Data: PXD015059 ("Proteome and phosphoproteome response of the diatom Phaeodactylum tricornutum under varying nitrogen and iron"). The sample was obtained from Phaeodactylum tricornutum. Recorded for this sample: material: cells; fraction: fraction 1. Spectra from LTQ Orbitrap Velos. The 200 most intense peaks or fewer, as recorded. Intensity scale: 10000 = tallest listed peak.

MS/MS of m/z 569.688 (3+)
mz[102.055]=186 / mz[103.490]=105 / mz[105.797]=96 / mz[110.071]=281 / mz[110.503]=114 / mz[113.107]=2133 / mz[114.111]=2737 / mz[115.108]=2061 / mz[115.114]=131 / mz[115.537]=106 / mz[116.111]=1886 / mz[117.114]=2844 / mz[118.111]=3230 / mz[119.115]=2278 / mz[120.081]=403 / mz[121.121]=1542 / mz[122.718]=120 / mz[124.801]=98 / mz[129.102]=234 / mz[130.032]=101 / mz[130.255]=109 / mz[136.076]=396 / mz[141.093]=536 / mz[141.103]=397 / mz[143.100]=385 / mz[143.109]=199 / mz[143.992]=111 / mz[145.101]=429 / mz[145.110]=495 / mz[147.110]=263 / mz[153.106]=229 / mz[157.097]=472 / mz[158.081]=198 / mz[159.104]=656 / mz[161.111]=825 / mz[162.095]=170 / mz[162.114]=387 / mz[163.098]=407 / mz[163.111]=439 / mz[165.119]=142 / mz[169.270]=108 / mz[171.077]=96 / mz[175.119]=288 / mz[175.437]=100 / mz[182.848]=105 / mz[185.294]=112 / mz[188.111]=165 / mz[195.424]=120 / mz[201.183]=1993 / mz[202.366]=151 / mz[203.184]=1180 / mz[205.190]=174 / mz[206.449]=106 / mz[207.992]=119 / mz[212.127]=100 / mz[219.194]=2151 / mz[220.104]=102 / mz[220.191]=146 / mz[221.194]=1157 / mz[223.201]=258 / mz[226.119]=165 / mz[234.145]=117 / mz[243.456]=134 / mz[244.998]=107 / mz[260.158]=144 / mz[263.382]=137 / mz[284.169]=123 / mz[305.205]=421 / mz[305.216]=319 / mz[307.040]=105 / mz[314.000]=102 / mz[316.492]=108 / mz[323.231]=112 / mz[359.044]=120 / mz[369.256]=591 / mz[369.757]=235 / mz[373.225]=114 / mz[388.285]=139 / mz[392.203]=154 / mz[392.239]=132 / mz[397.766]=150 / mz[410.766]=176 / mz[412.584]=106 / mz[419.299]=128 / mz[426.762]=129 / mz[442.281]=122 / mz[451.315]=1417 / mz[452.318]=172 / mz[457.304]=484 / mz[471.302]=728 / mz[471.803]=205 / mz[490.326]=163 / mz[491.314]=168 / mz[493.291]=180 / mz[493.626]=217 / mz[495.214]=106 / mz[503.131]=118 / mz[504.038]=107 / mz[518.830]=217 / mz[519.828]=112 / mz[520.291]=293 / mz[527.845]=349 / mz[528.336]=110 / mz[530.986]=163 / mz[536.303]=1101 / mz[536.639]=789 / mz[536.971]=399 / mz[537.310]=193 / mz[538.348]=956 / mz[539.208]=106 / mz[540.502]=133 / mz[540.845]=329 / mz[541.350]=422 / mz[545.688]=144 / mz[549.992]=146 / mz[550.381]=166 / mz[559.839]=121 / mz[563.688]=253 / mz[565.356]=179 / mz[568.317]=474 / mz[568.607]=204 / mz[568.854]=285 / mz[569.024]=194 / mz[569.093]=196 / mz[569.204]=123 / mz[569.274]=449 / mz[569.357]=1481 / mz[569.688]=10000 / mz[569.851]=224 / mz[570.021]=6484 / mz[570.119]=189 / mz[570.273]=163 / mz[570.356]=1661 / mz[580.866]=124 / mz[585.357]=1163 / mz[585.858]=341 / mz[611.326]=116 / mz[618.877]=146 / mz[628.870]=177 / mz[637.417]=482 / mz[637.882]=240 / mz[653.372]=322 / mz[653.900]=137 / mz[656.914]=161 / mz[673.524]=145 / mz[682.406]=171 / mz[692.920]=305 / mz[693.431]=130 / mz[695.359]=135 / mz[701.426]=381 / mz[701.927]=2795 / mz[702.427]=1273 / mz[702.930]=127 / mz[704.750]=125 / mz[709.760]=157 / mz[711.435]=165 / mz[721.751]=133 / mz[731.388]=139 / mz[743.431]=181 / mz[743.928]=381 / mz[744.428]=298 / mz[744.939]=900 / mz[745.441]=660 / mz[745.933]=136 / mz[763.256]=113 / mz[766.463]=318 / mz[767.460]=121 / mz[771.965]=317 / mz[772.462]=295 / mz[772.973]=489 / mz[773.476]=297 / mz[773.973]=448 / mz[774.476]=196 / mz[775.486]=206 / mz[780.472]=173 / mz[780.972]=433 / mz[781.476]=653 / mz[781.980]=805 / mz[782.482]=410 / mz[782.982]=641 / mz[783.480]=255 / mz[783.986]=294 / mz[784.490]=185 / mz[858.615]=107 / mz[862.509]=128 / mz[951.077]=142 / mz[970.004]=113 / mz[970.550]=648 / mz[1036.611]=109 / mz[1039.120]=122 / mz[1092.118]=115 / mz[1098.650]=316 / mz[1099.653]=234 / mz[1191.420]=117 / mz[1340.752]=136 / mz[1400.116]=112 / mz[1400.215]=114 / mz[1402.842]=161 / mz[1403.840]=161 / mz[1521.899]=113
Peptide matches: {"(+304.21)-K(+304.21)GFLDSK(+304.21)": "confident"}
PTMs: an iTRAQ 8-plex tag on the N-terminus, an iTRAQ 8-plex tag on K1 and an iTRAQ 8-plex tag on K7
Molecular formula: C57[13C]21H131N18[15N]3O20
Calculated monoisotopic mass: 1706.0495 Da
Share of listed intensity explained: 48%
Measured neutral mass: 1706.042 Da
Residues the ladder does not order: none
Fragment annotation: tag reporter 113.107, tag reporter 114.111, tag reporter 115.108, tag reporter 115.114, tag reporter 116.111, tag reporter 117.114, tag reporter 118.111, tag reporter 119.115, tag reporter 121.121, intact tag 305.216, b1^2 369.256, b1^2 M+1 369.757, b2^2 397.766, y1 451.315, y1 M+1 452.318, b3^2 471.302, b3^2 M+1 471.803, b4-H2O^2 518.830, b4^2 527.845, y2 538.348, precursor-H2O^3 563.688, precursor^3 569.688, precursor^3 M+1 570.021, precursor^3 M+2 570.356, b5^2 585.357, b5^2 M+1 585.858, b6^2 628.870, y3 653.372, y4 766.463, y4 M+1 767.460, y6 970.550